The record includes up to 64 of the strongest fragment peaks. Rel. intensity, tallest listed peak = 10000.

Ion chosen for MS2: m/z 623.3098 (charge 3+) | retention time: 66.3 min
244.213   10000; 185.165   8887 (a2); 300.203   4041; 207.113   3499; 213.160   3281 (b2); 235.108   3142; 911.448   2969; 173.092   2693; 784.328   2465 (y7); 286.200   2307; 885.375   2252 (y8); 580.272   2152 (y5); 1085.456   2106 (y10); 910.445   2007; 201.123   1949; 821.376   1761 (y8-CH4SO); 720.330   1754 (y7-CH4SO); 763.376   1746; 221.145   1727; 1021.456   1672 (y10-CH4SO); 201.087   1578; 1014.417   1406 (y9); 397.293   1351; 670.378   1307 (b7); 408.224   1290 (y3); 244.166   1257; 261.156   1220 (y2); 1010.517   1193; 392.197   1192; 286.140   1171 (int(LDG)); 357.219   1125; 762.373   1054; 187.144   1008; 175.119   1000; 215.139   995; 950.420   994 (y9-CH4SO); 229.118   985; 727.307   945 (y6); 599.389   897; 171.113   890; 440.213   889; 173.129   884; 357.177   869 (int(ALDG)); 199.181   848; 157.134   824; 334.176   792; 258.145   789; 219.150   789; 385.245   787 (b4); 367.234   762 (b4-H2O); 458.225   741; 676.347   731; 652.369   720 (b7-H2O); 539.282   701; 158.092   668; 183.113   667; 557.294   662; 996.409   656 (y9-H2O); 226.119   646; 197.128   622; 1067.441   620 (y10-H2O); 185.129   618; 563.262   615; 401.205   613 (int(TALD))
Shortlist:
- VITALDGIAETGM[Oxidation]GDFNK: 99%
PTMs: oxidation on M13
Molecular formula: C80H130N20O29S
Precursor error: +2.3 ppm
Intensity explained: 39%
Bond coverage: 11 of 17
From protein: Uncharacterized protein (EHI_188820, C4M2U9)
Organism: Entamoeba histolytica
Observed mass: 1866.908 Da

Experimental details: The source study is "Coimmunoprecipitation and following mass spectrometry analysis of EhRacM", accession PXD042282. The sample was prepared from Entamoeba histolytica HM-1:IMSS. Experimental condition: strain: HM-1:IMSS; material: trophozoites; genotype: empty vector (pEhEx-HA mock); treatment: DSP crosslinking; medium: BIS medium; extract: anti-HA co-immunoprecipitation eluate. Digestion protease: trypsin. Mass spectrometer: Orbitrap Fusion Lumos.